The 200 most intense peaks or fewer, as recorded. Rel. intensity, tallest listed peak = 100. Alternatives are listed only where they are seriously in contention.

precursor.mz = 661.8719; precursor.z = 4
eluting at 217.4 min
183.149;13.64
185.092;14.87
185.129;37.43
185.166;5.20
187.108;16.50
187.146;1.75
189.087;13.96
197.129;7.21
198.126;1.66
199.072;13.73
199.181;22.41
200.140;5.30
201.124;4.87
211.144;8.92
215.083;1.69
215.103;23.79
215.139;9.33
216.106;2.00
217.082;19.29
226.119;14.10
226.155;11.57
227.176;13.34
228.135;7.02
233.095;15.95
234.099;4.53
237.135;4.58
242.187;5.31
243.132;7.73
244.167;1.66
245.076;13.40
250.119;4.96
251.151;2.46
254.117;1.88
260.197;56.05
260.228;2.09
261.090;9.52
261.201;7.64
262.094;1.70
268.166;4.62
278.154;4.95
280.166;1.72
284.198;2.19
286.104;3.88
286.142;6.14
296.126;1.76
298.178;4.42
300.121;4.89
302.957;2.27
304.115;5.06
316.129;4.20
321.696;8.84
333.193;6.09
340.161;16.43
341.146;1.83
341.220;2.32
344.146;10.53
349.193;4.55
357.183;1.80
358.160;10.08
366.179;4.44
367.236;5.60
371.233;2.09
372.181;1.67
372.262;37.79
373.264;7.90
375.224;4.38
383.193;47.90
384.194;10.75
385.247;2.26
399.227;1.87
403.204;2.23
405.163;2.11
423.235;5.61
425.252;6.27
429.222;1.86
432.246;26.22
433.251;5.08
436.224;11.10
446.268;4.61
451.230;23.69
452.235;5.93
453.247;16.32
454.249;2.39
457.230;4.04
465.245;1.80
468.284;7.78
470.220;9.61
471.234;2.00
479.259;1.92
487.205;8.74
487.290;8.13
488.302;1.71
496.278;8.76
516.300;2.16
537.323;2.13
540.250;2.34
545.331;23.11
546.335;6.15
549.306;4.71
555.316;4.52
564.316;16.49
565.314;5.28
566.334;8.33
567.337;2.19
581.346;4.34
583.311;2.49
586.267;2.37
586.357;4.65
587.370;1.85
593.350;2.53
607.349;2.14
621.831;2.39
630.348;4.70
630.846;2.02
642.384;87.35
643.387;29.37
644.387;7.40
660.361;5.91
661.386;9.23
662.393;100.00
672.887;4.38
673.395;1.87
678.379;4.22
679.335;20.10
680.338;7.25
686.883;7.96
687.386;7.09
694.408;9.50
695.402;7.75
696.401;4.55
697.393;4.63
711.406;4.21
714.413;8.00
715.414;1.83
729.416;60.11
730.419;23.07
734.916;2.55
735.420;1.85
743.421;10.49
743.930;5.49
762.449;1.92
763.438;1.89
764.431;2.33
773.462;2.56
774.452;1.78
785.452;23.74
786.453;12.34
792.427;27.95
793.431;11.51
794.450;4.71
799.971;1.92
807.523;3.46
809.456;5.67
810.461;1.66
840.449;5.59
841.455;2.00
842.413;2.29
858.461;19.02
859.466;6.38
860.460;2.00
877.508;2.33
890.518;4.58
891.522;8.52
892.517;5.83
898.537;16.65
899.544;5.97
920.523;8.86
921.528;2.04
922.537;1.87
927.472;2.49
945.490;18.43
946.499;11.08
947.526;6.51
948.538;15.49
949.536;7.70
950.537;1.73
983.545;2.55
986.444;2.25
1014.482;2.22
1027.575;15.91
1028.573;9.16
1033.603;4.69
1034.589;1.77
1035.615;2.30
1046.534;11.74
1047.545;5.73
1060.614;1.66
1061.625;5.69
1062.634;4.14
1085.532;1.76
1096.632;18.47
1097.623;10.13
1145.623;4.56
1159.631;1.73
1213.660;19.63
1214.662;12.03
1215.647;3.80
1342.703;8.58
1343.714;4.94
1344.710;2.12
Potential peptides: {"DVVHLDLKPQNILLTSESPLGDIK": 0.99}
Formula: C118H198N30O38; Calculated mass: 2643.4483 Da; Explained intensity: 55%; From protein: Serine/threonine-protein kinase 17A (STK17A, Q9UEE5); Residues: 181-204; Protein's organism: Homo sapiens; Order not fixed by the main ion series: D1-V2, V3-H4, D6-L7, P9-Q10, I23-K24
Fragment matches: 183.149 = internal PL-CO, 185.092 = internal SP, 187.108 = a2, 187.146 = internal LT-CO, 189.087 = internal TS, 197.129 = internal LT-H2O, 199.072 = internal SE-H2O, 199.181 = internal IL-CO, 200.140 = internal NI-CO, 211.144 = internal PL, 215.103 = b2, 215.139 = internal LT, 216.106 = b2 M+1, 217.082 = internal SE, 226.119 = b4++, 226.155 = internal KP, 227.176 = internal IL, 228.135 = internal NI, 237.135 = internal VH, 242.187 = y2-H2O, 251.151 = internal HL, 260.197 = y2, 261.201 = y2 M+1, 268.166 = internal PLG, 280.166 = internal SPL-H2O, 286.104 = internal SES-H2O, 286.142 = internal LGD, 298.178 = internal SPL, 304.115 = internal SES, 321.696 = y6++, 340.161 = internal PQN, 341.220 = internal NIL, 366.179 = internal HLD, 375.224 = y3, 383.193 = internal PLGD, 384.194 = internal PLGD M+1, 399.227 = internal LGDI, 405.163 = internal TSES, 423.235 = a4, 432.246 = y4, 433.251 = y4 M+1, 451.230 = b4, 452.235 = b4 M+1, 453.247 = internal PQNI, 454.249 = internal PQNI M+1, 465.245 = internal VHLD, 479.259 = internal HLDL, 496.278 = internal PLGDI, 545.331 = y5, 546.335 = y5 M+1, 564.316 = b5, 565.314 = b5 M+1, 566.334 = internal PQNIL, 567.337 = internal PQNIL M+1, 621.831 = b11-NH3++, 630.348 = b11++, 630.846 = b11++ M+1, 642.384 = y6, 643.387 = y6 M+1, 644.387 = y6 M+2, 686.883 = b12++, 687.386 = b12++ M+1, 711.406 = y7-H2O, 729.416 = y7, 730.419 = y7 M+1, 734.916 = b13-NH3++, 735.420 = b13-NH3++ M+1, 743.421 = b13++, 764.431 = a7, 792.427 = b7, 793.431 = b7 M+1, 799.971 = b14++, 840.449 = y8-H2O, 841.455 = y8-H2O M+1, 858.461 = y8, 859.466 = y8 M+1, 920.523 = b8, 921.528 = b8 M+1, 922.537 = b8 M+2, 927.472 = y9-H2O, 945.490 = y9, 946.499 = y9 M+1, 1046.534 = y10, 1047.545 = y10 M+1, 1145.623 = b10, 1159.631 = y11

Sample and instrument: The sample was taken from Homo sapiens. Experimental condition: material: cell line; strain: HEYA8. Protein cleavage by trypsin. The technique used to fragment the peptides was HCD.